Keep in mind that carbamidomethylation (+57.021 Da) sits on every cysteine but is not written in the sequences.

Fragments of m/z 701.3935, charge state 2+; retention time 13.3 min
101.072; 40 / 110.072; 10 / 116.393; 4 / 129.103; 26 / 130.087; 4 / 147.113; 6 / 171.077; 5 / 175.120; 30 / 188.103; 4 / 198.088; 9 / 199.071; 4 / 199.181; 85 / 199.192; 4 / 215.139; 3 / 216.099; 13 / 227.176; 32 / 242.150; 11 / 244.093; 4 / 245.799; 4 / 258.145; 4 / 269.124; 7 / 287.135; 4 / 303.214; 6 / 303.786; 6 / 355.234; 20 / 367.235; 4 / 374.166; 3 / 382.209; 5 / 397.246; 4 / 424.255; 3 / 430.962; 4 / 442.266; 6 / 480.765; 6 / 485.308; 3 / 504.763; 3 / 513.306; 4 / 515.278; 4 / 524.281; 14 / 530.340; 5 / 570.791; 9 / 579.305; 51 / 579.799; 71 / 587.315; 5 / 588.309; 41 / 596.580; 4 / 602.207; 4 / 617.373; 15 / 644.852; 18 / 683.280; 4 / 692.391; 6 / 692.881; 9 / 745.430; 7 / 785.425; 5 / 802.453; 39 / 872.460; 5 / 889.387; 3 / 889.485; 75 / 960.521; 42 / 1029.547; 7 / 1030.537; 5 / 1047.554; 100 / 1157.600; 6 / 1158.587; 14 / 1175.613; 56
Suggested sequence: LIQSASGQSNLKR (confident, 99%)
Matched intensity: 86% | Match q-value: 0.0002 | From protein: Retinal dehydrogenase 1-like (LOC116308659, A0A6P8J5M4) | Stretches of unproven order: N10-L11
Matched peaks: 1047.554 y10, 199.181 a2, 889.485 y8, 579.799 y11-NH3++, 1175.613 y11, 579.305 y11-H2O++, 960.521 y9, 588.309 y11++, 101.072 Q immonium, 802.453 y7, 227.176 b2, 175.120 y1, 355.234 b3, 644.852 y12++, 617.373 y5, 1158.587 y11-NH3, 524.281 y10++, 216.099 int(QS), 242.150 int(IQ), 692.881 p-NH3++, 198.088 int(QS-H2O), 745.430 y6, 269.124 int(QSA-H2O), 1029.547 y10-H2O, 303.214 y2, 480.765 y9++, 692.391 p-H2O++, 442.266 b4, 1157.600 y11-H2O, 1030.537 y10-NH3, 530.340 y4, 513.306 b5, 188.103 int(QS-CO), 515.278 y10-H2O++, 287.135 int(QSA), 485.308 a5, 424.255 b4-H2O, 374.166 int(QSAS)

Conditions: The sample analysed here came from Actinia fragacea. Recorded for this sample: extract: SDT buffer protein extract, trypsin digest. Protease used: trypsin. Measured on Q Exactive HF (HCD).